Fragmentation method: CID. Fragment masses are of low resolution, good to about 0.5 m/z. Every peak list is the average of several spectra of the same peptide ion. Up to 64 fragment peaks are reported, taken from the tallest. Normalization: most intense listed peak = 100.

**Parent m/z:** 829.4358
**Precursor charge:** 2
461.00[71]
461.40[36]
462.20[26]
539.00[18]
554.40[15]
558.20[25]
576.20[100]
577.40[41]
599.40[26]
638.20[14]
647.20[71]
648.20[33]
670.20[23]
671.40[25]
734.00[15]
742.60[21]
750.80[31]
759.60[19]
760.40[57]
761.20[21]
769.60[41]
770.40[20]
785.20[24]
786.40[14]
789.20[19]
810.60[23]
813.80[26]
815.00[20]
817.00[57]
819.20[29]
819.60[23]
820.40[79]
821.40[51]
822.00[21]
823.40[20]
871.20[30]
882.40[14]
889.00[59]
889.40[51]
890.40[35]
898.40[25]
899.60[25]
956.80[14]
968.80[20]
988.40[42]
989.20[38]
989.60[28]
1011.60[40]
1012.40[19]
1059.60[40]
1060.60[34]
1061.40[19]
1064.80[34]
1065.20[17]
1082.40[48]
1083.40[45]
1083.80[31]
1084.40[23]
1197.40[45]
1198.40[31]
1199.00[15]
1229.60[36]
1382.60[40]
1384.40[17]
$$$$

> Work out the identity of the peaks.
461.00 -> y(4) | 576.20 -> y(5) | 647.20 -> y(6) | 760.40 -> y(7) | 889.40 -> y(8) | 988.40 -> y(9) | 1059.60 -> y(10) | 1229.60 -> y(12) | 599.40 -> b(6) | 670.20 -> b(7) | 898.40 -> b(9) | 1011.60 -> b(10) | 1082.40 -> b(11) | 1197.40 -> b(12) | 1382.60 -> b(14) | 558.20 -> y(5)-H2O | 820.40 -> precursor-H2O 2+ | 648.20 -> y(6) isotope | 890.40 -> y(8) isotope | 1012.40 -> b(10) isotope | 1060.60 -> y(10) isotope | 1198.40 -> b(12) isotope

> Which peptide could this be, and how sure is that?
1. ISDLGLAVELADGQEK: 0.99